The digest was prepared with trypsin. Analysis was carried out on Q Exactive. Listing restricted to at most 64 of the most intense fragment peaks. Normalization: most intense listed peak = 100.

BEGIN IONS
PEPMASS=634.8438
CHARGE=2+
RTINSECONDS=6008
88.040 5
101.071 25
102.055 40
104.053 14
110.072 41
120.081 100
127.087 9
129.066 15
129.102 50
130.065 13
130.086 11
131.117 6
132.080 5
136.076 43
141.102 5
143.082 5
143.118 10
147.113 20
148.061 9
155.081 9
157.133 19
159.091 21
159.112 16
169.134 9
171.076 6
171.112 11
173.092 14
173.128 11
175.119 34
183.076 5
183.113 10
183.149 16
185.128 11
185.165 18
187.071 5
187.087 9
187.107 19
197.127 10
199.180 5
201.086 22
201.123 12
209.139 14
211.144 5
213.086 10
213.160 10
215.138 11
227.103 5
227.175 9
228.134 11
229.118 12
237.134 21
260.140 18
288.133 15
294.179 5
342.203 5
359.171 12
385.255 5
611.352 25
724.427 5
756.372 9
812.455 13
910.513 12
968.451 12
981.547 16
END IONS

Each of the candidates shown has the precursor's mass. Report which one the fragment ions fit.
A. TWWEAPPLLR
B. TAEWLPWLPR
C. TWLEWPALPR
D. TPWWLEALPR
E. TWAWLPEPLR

Final answer: E, TWAWLPEPLR. b and y ions matched to peaks: 3 for A, 3 for B, 4 for C, 2 for D and 8 for E.

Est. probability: 99%
Peak identities: immonium E = 102.055, y1 = 175.119, y5 = 611.352, immonium W = 159.091, a2 = 260.140, y8 = 981.547, b2 = 288.133, b3 = 359.171, y7 = 910.513, y6 = 724.427, y3 = 385.255